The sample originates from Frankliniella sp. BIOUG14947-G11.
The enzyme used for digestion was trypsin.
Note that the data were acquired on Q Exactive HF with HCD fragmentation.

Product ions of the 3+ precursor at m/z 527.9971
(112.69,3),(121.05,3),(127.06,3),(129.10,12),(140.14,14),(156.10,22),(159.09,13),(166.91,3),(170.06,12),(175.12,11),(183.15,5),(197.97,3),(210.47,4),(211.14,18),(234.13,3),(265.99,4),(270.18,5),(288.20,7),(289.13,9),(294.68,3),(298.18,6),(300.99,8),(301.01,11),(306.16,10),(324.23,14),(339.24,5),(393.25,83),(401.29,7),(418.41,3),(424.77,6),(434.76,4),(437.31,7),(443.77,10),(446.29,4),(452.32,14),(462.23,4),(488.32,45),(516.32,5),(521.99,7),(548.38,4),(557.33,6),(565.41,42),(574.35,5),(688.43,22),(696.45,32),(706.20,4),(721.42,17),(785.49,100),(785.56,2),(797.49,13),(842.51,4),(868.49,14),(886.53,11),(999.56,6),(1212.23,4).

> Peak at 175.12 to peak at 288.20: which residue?
The interval measures 113.08 and matches leucine or isoleucine (L/I), residue mass 113.08.

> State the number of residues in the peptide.
It has 13 residues.

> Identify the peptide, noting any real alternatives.
#1 KPLILMTPK(lac)SLLR - fairly confident, 90%

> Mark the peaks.
y1 175.12, int. PL-CO 183.15, int. PL 211.14, int. PK(lac)-CO 270.18, y2 288.20, int. PK(lac) 298.18, int. PLI 324.23, b3 339.24, y6(2+) 393.25, y3 401.29, y7-H2O(2+) 434.76, int. PLIL 437.31, y7(2+) 443.77, b4 452.32, y4 488.32, precursor-H2O(3+) 521.99, b5-NH3 548.38, b5 565.41, y5 688.43, b6 696.45, y6 785.49, b7 797.49, y7 886.53, y8-H2O 999.56